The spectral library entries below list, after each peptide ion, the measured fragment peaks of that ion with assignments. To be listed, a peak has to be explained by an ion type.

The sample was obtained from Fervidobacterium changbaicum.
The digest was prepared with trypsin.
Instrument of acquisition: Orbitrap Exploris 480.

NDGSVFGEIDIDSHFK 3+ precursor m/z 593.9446
1307.621  26.5 y_11
1160.555  49.0 y_10
1103.531  12.7 y_9
1085.528  4.9 y_9-H2O
974.492  39.7 y_8
861.408  100.0 y_7
789.295  4.4 b_8-NH3
746.376  30.4 y_6
654.315  13.7 y_11++
633.297  43.7 y_5
580.780  9.5 y_10++
518.268  30.1 y_4
487.747  7.5 y_8++
487.190  5.2 DSHF internal
455.184  6.9 b_5-H2O
453.209  6.2 IDSH internal
431.236  16.0 y_3
374.132  5.8 b_4
372.166  7.0 SHF internal
356.120  16.8 b_4-H2O
334.138  29.4 FGE internal
294.181  12.8 y_2
285.131  5.2 HF internal
270.072  20.1 b_3-NH3
260.089  5.3 DGS internal
247.142  7.9 VF internal
244.129  14.4 GSV internal
242.077  9.1 DGS-H2O internal
230.076  43.5 b_2
229.118  7.0 ID internal
226.118  21.4 GSV-H2O internal
219.149  11.5 VF-CO internal
213.050  9.8 b_2-NH3
205.096  19.6 FG internal
202.081  26.0 a_2
201.123  12.9 ID-CO internal
187.107  4.9 SV internal
187.071  15.6 GE internal
177.102  6.4 FG-CO internal
159.112  4.9 SV-CO internal
159.076  9.5 GE-CO internal
147.112  14.6 y_1
130.086  6.5 y_1-NH3
129.102  25.6 y_1-H2O
120.080  81.5 imm(F)
Confidence: very high